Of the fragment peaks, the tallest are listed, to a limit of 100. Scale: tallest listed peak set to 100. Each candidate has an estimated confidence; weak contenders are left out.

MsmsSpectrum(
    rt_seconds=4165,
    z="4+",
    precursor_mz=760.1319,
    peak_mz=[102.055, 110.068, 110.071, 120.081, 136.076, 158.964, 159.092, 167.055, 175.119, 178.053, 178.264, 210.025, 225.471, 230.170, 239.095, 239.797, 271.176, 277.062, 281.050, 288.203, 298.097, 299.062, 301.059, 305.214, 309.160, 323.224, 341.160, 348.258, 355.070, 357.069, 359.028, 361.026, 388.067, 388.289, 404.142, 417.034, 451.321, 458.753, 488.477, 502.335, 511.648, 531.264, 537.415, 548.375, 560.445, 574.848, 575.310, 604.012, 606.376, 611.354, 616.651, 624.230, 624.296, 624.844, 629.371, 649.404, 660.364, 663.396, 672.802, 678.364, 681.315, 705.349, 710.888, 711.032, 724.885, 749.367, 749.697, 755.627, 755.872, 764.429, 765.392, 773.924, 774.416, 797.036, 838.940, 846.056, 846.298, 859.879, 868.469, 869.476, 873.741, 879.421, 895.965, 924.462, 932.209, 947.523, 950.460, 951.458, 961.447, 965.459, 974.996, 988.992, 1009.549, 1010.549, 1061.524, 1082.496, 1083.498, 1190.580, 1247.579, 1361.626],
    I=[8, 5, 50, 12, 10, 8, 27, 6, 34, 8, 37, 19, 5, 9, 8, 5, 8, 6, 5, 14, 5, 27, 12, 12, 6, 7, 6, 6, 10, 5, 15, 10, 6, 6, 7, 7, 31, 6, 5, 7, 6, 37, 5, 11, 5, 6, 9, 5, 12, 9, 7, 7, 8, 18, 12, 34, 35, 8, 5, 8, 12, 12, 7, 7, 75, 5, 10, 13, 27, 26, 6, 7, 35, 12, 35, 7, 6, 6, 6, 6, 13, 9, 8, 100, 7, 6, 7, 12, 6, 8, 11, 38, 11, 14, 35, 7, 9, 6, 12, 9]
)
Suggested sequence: [+304.2071]-GRQYPWGVAEVENGEHC[+57.0215]DFTILR
Confidence: secure, 99%
Modifications: a TMTpro tag on the N-terminus and carbamidomethylation on C17 | Formula: C128[13C]7H202N36[15N]2O40S | Monoisotopic mass: 3036.4837 Da | Bond coverage: 14 of 22 | Measured neutral mass: 3036.498 Da | Order not shown by the fragments: G1-G7, G14-E15, T20-I21
Identified fragments:
102.055 → imm E
110.071 → imm H
120.081 → imm F
136.076 → imm Y
159.092 → imm W
175.119 → y1
271.176 → y2-NH3
288.203 → y2
298.097 → int(HC[+57.0215])
305.214 → intact tag
341.160 → int(PWG)
502.335 → y4
531.264 → y8²⁺
575.310 → b7²⁺
624.296 → y10²⁺
624.844 → b8²⁺
629.371 → b3-NH3
649.404 → y5
660.364 → b9²⁺
672.802 → y11-NH3²⁺
681.315 → y11²⁺
705.349 → b16³⁺
724.885 → b10²⁺
755.627 → parent-H2O⁴⁺
755.872 → parent-NH3⁴⁺
764.429 → y6
774.416 → b11²⁺
797.036 → b18³⁺
838.940 → b12²⁺
846.056 → b19³⁺
895.965 → b13²⁺
924.462 → y7
988.992 → b15²⁺
1061.524 → y8
1247.579 → y10
1361.626 → y11

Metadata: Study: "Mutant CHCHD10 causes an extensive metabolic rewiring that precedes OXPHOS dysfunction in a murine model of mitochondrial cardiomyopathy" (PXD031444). The sample is from Mus musculus. Experimental condition: material: heart. Digestion of the proteins employed trypsin. Acquired on Orbitrap Fusion Lumos with HCD.